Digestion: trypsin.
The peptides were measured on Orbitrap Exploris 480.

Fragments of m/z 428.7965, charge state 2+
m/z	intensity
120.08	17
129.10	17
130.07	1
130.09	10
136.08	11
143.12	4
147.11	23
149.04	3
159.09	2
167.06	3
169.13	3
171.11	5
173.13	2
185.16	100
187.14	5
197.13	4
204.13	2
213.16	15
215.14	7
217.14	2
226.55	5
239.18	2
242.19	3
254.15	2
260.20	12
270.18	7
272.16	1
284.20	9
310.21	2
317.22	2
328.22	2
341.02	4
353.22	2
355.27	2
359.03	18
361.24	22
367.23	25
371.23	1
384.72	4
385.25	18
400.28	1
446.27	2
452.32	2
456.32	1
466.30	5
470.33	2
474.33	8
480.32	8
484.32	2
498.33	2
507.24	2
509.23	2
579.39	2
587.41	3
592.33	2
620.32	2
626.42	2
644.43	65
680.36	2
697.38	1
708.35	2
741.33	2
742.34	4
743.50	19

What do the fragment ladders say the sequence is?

The neutral mass calculated from the precursor m/z 428.7965 and charge 2+ is 855.578 Da.

y series, C-terminal end first, starting from the mass of water plus a proton (19.018):
y1 147.11: +128.09 = K
y2 260.20: +113.09 = L/I
y3 361.24: +101.04 = T
y4 474.33: +113.09 = L/I
y5 587.41: +113.08 = L/I
y6 644.43: +57.02 = G
y7 743.50: +99.07 = V
From the last y ion to the whole peptide (MH+): 113.09 = L/I

The b series is read from the N-terminus and starts from a proton (1.007):
b2 213.16: +212.15 = a gap, perhaps L/I + V
b3 270.18: +57.02 = G

The peptide in the match is LVGLITIK, at 855.579 Da by calculation. Telling L from I takes more than these masses.

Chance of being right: 99%
Labelled peaks: 147.11 y1, 260.20 y2, 361.24 y3, 474.33 y4, 587.41 y5, 644.43 y6, 743.50 y7, 213.16 b2, 270.18 b3, 129.10 y1-H2O, 130.09 y1-NH3, 456.32 y4-H2O, 626.42 y6-H2O, 579.39 b6-H2O, 185.16 a2, 242.19 a3, 143.12 int GL-CO, 171.11 int GL, 187.14 int IT-CO, 197.13 int IT-H2O, 215.14 int IT, 284.20 int GLI, 310.21 int LIT-H2O, 328.22 int LIT, 385.25 int GLIT